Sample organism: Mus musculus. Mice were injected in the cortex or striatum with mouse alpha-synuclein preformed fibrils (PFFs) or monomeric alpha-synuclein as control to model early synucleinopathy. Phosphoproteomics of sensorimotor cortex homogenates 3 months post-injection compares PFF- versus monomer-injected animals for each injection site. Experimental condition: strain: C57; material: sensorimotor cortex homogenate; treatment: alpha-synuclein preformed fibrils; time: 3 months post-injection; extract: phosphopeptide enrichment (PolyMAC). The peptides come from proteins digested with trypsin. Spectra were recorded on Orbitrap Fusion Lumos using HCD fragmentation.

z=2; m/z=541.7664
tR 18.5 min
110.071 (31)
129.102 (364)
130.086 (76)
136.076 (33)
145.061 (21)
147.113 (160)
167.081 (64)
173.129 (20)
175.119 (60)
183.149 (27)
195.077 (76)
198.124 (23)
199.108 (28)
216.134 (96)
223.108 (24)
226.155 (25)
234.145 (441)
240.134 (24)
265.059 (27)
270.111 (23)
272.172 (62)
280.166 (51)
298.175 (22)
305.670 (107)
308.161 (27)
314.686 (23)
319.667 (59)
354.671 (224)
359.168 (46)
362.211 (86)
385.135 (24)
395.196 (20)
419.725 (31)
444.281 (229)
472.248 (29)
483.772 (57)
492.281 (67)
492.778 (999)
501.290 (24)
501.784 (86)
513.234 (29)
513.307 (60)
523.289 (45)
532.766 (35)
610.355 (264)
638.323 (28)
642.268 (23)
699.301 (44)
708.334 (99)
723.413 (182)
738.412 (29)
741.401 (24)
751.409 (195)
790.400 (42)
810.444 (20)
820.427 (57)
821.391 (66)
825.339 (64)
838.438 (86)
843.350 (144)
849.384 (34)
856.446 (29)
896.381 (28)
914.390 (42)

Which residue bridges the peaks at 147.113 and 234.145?
The residue matching the gap of 87.032 is serine (S), residue mass 87.032.

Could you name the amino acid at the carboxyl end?
The residue is lysine (K).

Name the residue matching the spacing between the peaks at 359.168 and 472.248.
Difference 113.080, in line with leucine or isoleucine (L/I) (residue mass 113.084).

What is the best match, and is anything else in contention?
1) SRDLS[Phospho]PISK [0.99]

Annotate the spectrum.
precursor-H3PO4 2+ 492.78, y2 234.15, y1-H2O 129.10, y4 444.28, b7-H3PO4 751.41, y1 147.11, y2-H2O 216.13, b8-H3PO4 838.44, y1-NH3 130.09, a7 821.39, y5-H3PO4 513.31, b6-H3PO4 2+ 319.67, int(PIS-H2O) 280.17, b3 359.17, precursor-H2O 2+ 532.77, b7 849.38, b8-H3PO4 2+ 419.73, b4 472.25, b6-H3PO4 638.32, int(S[Phospho]P) 265.06, int(PIS) 298.18